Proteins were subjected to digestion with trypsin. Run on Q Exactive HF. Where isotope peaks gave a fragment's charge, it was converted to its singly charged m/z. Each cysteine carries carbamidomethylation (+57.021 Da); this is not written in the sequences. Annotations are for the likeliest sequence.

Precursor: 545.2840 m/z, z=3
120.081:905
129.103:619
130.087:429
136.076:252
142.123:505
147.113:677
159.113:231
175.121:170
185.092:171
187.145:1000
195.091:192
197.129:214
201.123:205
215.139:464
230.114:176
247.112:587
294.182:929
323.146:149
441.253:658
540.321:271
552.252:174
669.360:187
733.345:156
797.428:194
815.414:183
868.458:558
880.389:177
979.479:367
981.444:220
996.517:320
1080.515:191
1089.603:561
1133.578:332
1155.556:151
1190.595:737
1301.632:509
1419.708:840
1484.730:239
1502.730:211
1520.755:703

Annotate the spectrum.
F immonium: 120.081
y1-H2O: 129.103
y1-NH3: 130.087
y1: 147.113
a2: 187.145
b2-H2O: 197.129
b2: 215.139
TQ internal: 230.114
y2: 294.182
QGH internal: 323.146
y3: 441.253
y4: 540.321
y5: 669.360
y6: 797.428
y7: 868.458
y8: 996.517
y9: 1133.578
y10: 1190.595
y11-NH3: 1301.632
y12: 1419.708
y13-H2O: 1502.730
y13: 1520.755

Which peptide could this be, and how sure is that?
{"ITTQGHQAQEVFFK": 0.99}

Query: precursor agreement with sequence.
The error is +2.5 ppm relative to the theoretical m/z of 545.2826.

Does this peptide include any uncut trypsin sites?
No.